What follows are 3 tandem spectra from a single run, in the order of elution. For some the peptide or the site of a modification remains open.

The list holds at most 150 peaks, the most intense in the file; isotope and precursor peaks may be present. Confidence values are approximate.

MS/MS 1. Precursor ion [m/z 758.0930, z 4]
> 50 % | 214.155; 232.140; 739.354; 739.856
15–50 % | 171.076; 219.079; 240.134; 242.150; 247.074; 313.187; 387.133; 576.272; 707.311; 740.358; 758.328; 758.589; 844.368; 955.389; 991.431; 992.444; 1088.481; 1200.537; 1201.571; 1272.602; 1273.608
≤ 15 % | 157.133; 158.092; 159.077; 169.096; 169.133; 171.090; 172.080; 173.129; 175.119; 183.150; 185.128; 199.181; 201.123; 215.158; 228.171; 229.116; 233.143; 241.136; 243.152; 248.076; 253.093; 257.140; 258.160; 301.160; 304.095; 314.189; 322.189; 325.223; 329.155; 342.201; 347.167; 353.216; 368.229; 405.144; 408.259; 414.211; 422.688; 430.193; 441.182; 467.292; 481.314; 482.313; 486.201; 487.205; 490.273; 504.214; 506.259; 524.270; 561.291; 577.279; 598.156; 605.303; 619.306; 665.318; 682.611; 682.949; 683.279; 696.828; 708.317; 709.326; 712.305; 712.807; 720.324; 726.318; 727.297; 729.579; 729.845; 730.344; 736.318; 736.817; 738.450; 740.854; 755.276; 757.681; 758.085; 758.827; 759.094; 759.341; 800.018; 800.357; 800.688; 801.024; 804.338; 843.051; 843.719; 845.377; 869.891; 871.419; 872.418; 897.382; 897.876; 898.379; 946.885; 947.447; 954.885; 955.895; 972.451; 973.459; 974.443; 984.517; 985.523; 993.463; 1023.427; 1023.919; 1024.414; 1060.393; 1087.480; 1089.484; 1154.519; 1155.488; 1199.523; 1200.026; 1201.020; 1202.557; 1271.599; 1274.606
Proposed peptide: not identified

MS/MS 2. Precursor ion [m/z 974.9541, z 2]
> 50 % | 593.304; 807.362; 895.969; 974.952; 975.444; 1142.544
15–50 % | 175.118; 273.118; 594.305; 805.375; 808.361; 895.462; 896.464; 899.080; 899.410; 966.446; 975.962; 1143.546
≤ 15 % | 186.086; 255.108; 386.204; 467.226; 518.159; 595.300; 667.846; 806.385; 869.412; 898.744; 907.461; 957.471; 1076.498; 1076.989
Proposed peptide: unknown

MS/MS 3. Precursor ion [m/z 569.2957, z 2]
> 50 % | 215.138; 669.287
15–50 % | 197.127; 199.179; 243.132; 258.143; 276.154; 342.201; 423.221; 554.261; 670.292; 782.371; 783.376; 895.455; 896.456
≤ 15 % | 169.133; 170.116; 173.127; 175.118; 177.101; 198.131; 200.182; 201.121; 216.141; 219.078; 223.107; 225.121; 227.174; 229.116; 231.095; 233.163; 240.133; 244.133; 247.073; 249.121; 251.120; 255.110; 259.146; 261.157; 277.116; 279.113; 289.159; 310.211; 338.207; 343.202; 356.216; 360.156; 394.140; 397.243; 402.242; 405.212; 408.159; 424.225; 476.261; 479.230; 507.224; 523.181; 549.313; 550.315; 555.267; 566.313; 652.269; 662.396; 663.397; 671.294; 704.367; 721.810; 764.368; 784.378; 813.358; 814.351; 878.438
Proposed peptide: EILLDMFEK 95%
Assigned peaks: 215.138 a2, 669.287 y5, 782.371 y6, 895.455 y7, 554.261 y4, 423.221 y3, 243.132 b2, 276.154 y2, 342.201 LLD internal, 896.456 y7 isotope, 199.179 IL-CO internal, 783.376 y6 isotope, 670.292 y5 isotope, 258.143 y2-H2O, 247.073 DM internal, 277.116 FE internal, 394.140 DMF internal, 338.207 b3-H2O, 225.121 b2-H2O, 555.267 y4 isotope, 227.174 IL internal, 216.141 a2 isotope, 523.181 DMFE internal, 219.078 DM-CO internal, 360.156 LDM internal, 424.225 y3 isotope, 229.116 LD internal, 279.113 MF internal, 251.120 MF-CO internal, 249.121 FE-CO internal, 356.216 b3, 507.224 LDMF internal, 764.368 y6-H2O, 671.294 y5 2nd isotope, 259.146 y2-H2O isotope, 343.202 LLD internal isotope, 408.159 MFE internal, 566.313 b5-H2O, 784.378 y6 2nd isotope, 405.212 y3-H2O, 244.133 b2 isotope, 201.121 LD-CO internal, 200.182 IL-CO internal isotope

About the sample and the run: Sampled organism(s): Nitrospira marina Nb-295. Sample details: strain: Nb-295; material: cells. Proteins were proteolysed with trypsin. The instrument was Q Exactive.